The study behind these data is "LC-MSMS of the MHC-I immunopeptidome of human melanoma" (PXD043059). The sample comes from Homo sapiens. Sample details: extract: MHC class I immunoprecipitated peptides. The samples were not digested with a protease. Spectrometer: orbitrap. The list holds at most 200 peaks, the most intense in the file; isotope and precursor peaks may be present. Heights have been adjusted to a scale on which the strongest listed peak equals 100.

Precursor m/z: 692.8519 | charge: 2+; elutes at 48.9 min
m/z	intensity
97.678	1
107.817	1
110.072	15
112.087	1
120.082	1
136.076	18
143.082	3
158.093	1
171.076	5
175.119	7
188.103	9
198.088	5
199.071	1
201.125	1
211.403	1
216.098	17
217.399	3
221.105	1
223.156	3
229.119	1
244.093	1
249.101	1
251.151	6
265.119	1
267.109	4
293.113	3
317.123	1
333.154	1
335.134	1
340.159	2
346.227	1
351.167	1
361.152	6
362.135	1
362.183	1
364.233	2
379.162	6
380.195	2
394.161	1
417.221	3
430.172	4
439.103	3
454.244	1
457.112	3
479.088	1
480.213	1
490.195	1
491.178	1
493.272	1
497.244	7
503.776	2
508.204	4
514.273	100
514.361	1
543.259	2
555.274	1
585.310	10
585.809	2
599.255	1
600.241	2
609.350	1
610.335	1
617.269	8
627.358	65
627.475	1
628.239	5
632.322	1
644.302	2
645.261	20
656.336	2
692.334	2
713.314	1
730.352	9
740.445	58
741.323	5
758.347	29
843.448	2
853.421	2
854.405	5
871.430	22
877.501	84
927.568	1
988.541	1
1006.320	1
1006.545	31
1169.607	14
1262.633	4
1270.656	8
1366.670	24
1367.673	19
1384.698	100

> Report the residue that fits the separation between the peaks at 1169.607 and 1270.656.
Here the gap is 101.049, a match for threonine (T) with its residue mass of 101.048.

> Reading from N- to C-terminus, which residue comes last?
R = arginine.

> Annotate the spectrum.
y5 (514.273), p (1384.698), y8 (877.501), y6 (627.358), y7 (740.445), y9 (1006.545), b6 (758.347), b7 (871.430), b5 (645.261), immonium Y (136.076), b2 (216.098), immonium H (110.072), y10 (1169.607), y10²⁺ (585.310), a2 (188.103), a6 (730.352), y11 (1270.656), a5 (617.269), y5-NH3 (497.244), y1 (175.119), b3 (379.162), internal HL (251.151), b3-H2O (361.152), b2-H2O (198.088), b5-NH3 (628.239), b6-NH3 (741.323), b7-NH3 (854.405), b4 (508.204), internal YEH (430.172), internal EH (267.109), y4 (417.221), internal HL-CO (223.156), internal YE (293.113), internal EHL (380.195), y10²⁺ M+1 (585.809), b7-H2O (853.421), internal PGNA (340.159), internal HLL (364.233), internal YEHL (543.259), y9²⁺ (503.776), b4-NH3 (491.178), y9-H2O (988.541), immonium R-NH3 (112.087), internal TY (265.119), y6-NH3 (610.335), b4-H2O (490.195), a3 (351.167), internal TYE (394.161), internal EHL-H2O (362.183), b3-NH3 (362.135), b2-NH3 (199.071), y1-NH3 (158.093)

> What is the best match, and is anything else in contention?
  NTYEHLLPGNAR [99%]